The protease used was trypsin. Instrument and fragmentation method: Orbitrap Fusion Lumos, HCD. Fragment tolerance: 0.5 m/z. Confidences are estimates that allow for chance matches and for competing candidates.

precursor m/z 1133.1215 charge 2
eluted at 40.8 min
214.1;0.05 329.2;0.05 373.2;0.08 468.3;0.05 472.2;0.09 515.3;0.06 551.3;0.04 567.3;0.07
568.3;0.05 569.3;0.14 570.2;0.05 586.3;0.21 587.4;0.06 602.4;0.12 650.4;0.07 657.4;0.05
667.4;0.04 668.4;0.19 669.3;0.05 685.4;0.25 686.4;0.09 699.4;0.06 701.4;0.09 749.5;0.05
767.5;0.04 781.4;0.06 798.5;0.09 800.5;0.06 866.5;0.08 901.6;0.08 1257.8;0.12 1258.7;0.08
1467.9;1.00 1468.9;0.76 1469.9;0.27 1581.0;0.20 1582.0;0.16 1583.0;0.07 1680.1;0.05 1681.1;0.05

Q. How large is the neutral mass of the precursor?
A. With 1.00728 as the proton mass, (m/z − 1.00728) × 2 = 2264.228 Da.

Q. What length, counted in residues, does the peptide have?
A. A total of 23 residues.

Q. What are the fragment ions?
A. y6 602.4 | y7 701.4 | y8 800.5 | y9 901.6 | y13 1257.8 | y15 1467.9 | y16 1581.0 | y17 1680.1 | b2 214.1 | b3 329.2 | b5 515.3 | b6 586.3 | b7 685.4 | b8 798.5 | b6-NH3 569.3 | b7-H2O 667.4 | b7-NH3 668.4 | b8-NH3 781.4 | a7 657.4 | b6-NH3 M+1 570.2 | b6 M+1 587.4 | b7-NH3 M+1 669.3 | b7 M+1 686.4 | y13 M+1 1258.7 | y15 M+1 1468.9 | y16 M+1 1582.0 | y17 M+1 1681.1

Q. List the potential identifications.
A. NVDGEAVIPIGAEVTVVGIEGVK - high